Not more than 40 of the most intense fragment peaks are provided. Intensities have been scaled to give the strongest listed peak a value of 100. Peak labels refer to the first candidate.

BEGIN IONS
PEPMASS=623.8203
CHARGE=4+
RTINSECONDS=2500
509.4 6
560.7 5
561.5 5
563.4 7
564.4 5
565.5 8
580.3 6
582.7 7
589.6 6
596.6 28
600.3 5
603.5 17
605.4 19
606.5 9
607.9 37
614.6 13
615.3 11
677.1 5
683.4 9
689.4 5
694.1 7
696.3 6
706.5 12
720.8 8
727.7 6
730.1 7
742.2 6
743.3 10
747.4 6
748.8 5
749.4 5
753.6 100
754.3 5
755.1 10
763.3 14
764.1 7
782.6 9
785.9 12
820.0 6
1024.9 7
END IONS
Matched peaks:
683.4  y17+++
689.4  b6-H2O
706.5  y12++
743.3  b13-H2O++ or b19-H2O+++
747.4  y6
753.6  y19+++
763.3  y13++
782.6  y20+++
820.0  y14++
Peptide call: M(+15.99)SPLFDFLNFSTSKNEKLETK, firm, 98%
Mods: oxidation on M1
Molecular formula: C112H174N26O36S
Error: +8.7 ppm
Bonds covered: 7 of 20
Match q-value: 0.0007
Measured neutral mass: 2491.252 Da

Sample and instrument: Organisms in this study: Mesomycoplasma hyopneumoniae J and Mesomycoplasma hyopneumoniae 7448. Sample details: strain: 7448; treatment: control (no stress). Enzymatic digestion was performed using trypsin. The peptide ions were fragmented by CID; the mass spectrometer was LTQ Orbitrap Elite. Fragment tolerance: 0.5 m/z.